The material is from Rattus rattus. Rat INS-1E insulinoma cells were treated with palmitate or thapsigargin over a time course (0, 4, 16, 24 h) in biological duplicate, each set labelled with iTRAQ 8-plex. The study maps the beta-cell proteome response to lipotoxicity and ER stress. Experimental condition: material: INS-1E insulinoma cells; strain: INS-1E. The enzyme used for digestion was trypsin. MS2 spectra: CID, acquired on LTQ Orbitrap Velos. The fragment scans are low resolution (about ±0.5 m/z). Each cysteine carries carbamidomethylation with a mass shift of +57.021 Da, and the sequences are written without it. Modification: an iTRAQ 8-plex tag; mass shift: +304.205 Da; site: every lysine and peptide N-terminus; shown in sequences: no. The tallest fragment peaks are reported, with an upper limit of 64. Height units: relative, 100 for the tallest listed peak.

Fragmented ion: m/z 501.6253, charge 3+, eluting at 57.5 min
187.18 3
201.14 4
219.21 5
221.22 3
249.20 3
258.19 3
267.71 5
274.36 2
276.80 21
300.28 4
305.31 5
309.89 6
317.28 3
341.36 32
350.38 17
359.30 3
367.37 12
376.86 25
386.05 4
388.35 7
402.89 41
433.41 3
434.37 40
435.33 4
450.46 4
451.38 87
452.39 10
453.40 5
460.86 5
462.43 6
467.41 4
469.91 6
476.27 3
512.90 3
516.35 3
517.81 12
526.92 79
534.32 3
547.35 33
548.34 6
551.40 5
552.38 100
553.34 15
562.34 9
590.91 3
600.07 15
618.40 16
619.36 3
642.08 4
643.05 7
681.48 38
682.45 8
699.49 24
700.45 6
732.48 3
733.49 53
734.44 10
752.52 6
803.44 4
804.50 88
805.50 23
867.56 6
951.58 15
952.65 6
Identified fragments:
ion	m/z
y1	451.38
y2	552.38
y2^2+	276.80
y3	699.49
y3^2+	350.38
b2	547.35
b3	618.40
b4	733.49
b4^2+	367.37
b5	804.50
b5^2+	402.89
b6	951.58
b6^2+	476.27
b7^2+	526.92
y1-H2O	433.41
y3-H2O	681.48
y4-H2O	752.52
y4-H2O^2+	376.86
y5-H2O	867.56
b7-H2O^2+	517.81
y1 isotope	452.39
b2 isotope	548.34
y2 isotope	553.34
b3 isotope	619.36
y3 isotope	700.45
b4 isotope	734.44
b5 isotope	805.50
b6 isotope	952.65
Peptide matches:
- EIADAFTK (prob. 99%)
Modifications: only the fixed ones; Monoisotopic mass: 1501.8602 Da; Matched intensity: 76%; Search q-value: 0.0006; Order not fixed by the main ion series: E1-I2